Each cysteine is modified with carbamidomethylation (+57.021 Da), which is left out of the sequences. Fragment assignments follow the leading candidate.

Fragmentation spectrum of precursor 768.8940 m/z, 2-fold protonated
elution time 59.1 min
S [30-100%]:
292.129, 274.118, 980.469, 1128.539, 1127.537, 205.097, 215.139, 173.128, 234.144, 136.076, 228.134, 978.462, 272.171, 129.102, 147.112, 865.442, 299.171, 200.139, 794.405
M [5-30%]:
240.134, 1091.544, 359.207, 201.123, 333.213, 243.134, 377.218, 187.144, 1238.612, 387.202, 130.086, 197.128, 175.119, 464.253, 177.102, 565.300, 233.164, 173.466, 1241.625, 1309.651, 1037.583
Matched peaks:
175.119 → y1
200.139 → a2
228.134 → b2
299.171 → b3
978.462 → y9
1091.544 → y10
1238.612 → y11
1309.651 → y12
Possible identities:
1. NLAFIGNFAESPTR (0.90)
Formula: C69H105N19O21; Theoretical neutral mass: 1535.7732 Da; Error: +0.1 ppm; Explained intensity: 17%; Cleavages seen: 5 of 13; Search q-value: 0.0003; Observed mass: 1535.773 Da; Order taken from the database: N1-L2, G6-T13

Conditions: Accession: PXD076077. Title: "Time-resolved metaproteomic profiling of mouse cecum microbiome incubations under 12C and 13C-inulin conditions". Cecal microbial cells incubated anaerobically at 37 °C in 10-fold diluted Gifu medium with 4 g/l inulin or U-13C-inulin; proteins trypsin-digested; label-free DDA LC-MS/MS on Orbitrap Fusion. Digestion enzyme: trypsin. Fragmentation by HCD; spectra measured on Orbitrap Fusion.